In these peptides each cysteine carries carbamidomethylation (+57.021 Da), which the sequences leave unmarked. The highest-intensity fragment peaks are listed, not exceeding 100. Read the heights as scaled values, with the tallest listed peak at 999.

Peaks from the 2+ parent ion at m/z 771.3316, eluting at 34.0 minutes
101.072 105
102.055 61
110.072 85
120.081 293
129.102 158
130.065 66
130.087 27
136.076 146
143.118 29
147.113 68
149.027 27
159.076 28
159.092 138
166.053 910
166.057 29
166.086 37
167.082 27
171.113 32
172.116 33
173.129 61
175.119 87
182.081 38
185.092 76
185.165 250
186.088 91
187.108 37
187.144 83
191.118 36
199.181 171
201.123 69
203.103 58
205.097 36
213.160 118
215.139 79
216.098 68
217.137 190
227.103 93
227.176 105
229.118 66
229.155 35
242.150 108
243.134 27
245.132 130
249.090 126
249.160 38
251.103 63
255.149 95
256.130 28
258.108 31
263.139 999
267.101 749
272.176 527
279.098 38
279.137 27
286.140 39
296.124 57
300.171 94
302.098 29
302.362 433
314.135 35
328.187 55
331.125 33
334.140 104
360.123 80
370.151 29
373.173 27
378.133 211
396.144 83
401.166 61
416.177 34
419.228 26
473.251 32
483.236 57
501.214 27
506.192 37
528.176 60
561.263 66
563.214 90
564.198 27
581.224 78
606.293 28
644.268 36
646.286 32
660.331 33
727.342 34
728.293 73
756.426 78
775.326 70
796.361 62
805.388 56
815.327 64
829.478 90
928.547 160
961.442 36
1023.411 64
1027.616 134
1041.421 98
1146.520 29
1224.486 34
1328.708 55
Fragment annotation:
| m/z | ion |
|---|---|
| 101.072 | Q immonium |
| 102.055 | E immonium |
| 120.081 | F immonium |
| 159.092 | W immonium |
| 166.053 | y1 |
| 203.103 | y2-CH4SO |
| 249.090 | y2-H2O |
| 267.101 | y2 |
| 272.176 | a2 |
| 296.124 | internal SPE-H2O |
| 300.171 | b2 |
| 314.135 | internal SPE |
| 378.133 | y3-H2O |
| 396.144 | y3 |
| 401.166 | internal SPES |
| 416.177 | internal GQET |
| 483.236 | b5-H2O |
| 506.192 | y4-H2O |
| 563.214 | y5-H2O |
| 564.198 | y5-NH3 |
| 581.224 | y5 |
| 646.286 | internal PESFGQ |
| 727.342 | b7 |
| 728.293 | y6 |
| 796.361 | b8-H2O |
| 815.327 | y7 |
| 961.442 | b9 |
| 1023.411 | y9-H2O |
| 1041.421 | y9 |
| 1146.520 | b11 |
| 1224.486 | y12-H2O |
Match: WIGGSPESFGQETM[+15.9949], 99%
Modifications: oxidation on M14 | Formula: C67H96N16O24S | Error: -1.1 ppm | Explained intensity: 42% | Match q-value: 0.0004 | Observed mass: 1540.649 Da

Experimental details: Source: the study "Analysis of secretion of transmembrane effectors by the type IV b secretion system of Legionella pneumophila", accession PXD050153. This one is from Legionella pneumophila. Protease: trypsin. Mass spectrometer Q Exactive, fragmentation HCD.